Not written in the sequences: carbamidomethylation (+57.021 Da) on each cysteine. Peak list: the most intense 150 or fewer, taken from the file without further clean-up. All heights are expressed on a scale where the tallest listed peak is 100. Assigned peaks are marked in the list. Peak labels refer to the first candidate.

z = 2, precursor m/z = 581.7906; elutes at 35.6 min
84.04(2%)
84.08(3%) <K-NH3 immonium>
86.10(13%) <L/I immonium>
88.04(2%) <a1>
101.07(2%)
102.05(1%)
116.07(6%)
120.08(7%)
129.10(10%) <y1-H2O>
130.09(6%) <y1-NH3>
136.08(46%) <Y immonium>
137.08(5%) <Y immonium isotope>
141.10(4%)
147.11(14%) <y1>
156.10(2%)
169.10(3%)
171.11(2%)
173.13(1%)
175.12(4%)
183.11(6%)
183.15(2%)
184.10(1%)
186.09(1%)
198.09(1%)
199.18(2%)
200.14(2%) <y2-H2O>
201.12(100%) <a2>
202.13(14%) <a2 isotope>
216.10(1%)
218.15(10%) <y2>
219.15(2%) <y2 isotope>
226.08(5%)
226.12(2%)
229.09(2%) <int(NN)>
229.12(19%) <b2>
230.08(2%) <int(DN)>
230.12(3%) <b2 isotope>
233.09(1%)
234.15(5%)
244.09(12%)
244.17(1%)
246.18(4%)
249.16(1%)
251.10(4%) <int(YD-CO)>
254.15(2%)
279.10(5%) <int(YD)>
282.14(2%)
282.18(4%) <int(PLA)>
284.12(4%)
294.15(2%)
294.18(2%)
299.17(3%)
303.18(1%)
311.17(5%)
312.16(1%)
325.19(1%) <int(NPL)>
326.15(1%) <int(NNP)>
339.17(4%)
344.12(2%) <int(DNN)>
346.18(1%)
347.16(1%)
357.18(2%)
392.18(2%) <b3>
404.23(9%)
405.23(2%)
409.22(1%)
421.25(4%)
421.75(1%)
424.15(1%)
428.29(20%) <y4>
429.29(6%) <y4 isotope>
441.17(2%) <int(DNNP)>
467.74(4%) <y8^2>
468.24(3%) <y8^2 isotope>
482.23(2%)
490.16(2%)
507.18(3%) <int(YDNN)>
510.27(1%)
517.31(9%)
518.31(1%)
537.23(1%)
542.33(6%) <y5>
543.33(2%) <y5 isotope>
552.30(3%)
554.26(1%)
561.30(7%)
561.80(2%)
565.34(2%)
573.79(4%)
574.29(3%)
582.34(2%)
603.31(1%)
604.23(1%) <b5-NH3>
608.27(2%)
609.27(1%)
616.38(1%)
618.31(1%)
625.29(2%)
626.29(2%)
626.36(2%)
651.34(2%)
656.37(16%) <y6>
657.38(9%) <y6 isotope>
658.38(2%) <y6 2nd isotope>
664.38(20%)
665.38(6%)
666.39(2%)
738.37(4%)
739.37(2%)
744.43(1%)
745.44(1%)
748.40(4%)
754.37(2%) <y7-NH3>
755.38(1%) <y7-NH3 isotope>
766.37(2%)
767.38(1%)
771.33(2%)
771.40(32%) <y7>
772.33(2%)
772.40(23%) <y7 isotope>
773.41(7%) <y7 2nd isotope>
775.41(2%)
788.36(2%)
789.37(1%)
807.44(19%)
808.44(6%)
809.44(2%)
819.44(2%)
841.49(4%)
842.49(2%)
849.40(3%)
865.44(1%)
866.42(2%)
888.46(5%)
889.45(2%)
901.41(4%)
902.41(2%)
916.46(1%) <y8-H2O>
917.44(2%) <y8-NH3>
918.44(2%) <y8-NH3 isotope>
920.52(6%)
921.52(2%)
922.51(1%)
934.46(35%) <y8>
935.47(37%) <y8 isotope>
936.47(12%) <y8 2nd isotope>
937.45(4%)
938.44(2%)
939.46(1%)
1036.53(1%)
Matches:
  DLYDNNPLAK	confident, 99%
PTMs: none | Elemental formula: C51H79N13O18 | Explained intensity: 61% | Bond coverage: 7 of 9 | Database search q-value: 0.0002 | Protein match: Malonyl CoA-acyl carrier protein transacylase (fabD, A0A0H5B1Y7) | Location: 19-28 | Stretches of unproven order: D1-L2, P7-L8

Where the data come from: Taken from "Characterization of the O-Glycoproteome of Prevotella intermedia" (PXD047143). The origin of the sample is Prevotella intermedia ATCC 25611 = DSM 20706. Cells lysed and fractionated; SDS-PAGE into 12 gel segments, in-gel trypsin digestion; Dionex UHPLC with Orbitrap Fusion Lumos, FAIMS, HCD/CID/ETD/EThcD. Sample conditions: strain: ATCC 25611. The protease used was trypsin. Measured on Orbitrap Fusion Lumos.